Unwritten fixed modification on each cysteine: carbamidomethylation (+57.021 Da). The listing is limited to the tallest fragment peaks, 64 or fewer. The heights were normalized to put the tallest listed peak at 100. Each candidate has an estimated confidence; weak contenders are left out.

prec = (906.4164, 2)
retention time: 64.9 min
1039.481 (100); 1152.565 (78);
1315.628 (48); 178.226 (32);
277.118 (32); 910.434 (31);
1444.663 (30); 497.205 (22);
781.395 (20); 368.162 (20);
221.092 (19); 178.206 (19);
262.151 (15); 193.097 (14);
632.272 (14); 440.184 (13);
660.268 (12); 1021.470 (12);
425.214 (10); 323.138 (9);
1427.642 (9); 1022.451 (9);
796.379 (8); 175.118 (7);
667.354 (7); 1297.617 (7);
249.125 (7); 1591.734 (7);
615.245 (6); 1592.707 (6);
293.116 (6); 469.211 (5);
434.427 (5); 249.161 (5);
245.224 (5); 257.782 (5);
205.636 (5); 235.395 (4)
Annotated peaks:
- y1, 175.12
- y2, 262.15
- y3, 425.21
- y4, 667.35
- y5, 781.40
- y6, 910.43
- y7, 1039.48
- y8, 1152.57
- y9, 1315.63
- y10, 1444.66
- y11, 1591.73
- y11 2+, 796.38
- b2, 221.09
- b3, 368.16
- b4, 497.21
- b5, 660.27
- y7-H2O, 1021.47
- y7-NH3, 1022.45
- y9-H2O, 1297.62
- y10-NH3, 1427.64
- a2, 193.10
- a4, 469.21
- a5, 632.27
- internal-FE-CO, 249.13
- internal-FE, 277.12
- internal-EY, 293.12
- internal-YFE, 440.18
Matches: {"GYFEYIEENK[+114.0429]YSR": "99%"}
Chemical formula: C82H114N20O27; Calculated mass: 1810.8162 Da; Share of listed intensity explained: 85%; Protein match: Heterogeneous nuclear ribonucleoprotein U (HNRNPU, Q00839); Residues: 256-268; Organism: Homo sapiens; Neutral mass: 1810.818 Da

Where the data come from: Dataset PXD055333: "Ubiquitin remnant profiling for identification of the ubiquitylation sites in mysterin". Taxonomy: Homo sapiens. Experimental condition: strain: HEK293T; material: cells; genotype: mysterin RZ finger mutant (H4509A) overexpression; extract: K-ε-GG ubiquitin remnant peptide enrichment. Peptides were produced with trypsin as the protease. Acquired on Orbitrap Fusion Lumos with HCD.